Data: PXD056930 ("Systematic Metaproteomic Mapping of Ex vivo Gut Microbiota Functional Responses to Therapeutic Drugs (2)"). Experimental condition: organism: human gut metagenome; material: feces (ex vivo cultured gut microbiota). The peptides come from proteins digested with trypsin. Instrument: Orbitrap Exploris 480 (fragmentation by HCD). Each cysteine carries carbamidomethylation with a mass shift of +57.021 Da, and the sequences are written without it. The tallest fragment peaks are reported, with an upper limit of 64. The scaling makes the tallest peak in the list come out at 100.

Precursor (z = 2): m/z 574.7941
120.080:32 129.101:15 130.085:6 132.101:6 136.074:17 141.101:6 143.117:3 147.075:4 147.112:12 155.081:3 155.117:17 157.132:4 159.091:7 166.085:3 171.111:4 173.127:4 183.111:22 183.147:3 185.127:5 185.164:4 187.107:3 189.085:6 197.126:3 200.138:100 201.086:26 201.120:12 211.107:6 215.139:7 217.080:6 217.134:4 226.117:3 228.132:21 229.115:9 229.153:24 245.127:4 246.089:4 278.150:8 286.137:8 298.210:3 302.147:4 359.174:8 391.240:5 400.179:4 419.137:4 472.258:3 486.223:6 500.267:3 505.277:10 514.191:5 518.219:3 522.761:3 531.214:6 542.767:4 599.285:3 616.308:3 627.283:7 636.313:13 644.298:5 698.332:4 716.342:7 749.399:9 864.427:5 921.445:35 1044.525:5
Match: NLGDIMNLMK
Estimated probability: 0.99
Other candidates: none close
Modifications: none
Formula: C48H85N13O15S2
Precursor neutral mass: 1147.574 Da
Peak annotations: 129.101 -> y1-H2O, 130.085 -> y1-NH3, 143.117 -> internal-LG-CO, 147.112 -> y1, 171.111 -> internal-LG, 200.138 -> a2, 201.120 -> internal-DI-CO, 211.107 -> b2-NH3, 228.132 -> b2, 229.115 -> internal-DI, 246.089 -> internal-MN, 278.150 -> y2, 286.137 -> internal-LGD, 359.174 -> internal-IMN, 400.179 -> b4, 472.258 -> internal-IMNL, 505.277 -> y4, 616.308 -> a6, 636.313 -> y5, 644.298 -> b6, 749.399 -> y6, 864.427 -> y7, 921.445 -> y8